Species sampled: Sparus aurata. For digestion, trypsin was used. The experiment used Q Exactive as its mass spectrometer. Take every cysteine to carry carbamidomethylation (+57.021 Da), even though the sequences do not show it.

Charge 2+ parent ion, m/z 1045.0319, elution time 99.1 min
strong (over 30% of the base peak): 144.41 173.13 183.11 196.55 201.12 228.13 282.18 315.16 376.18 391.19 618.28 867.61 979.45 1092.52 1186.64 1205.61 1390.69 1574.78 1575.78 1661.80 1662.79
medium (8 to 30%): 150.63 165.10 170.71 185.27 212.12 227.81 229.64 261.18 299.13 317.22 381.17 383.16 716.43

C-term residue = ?
That is lysine (K).

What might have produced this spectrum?
VTVQSPSGQLIFDVNQDNK
Conf.: 99%

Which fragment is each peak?
376.18: y3
618.28: y5
979.45: y8
1092.52: y9
1205.61: y10
1390.69: y12
1574.78: y14
1661.80: y15
201.12: b2
183.11: b2-H2O
282.18: b3-H2O
173.13: a2
228.13: int VQ
315.16: int VQS
1575.78: y14 isotope
1662.79: y15 isotope

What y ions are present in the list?
y3, y5, y8, y9, y10, y12, y14 and y15.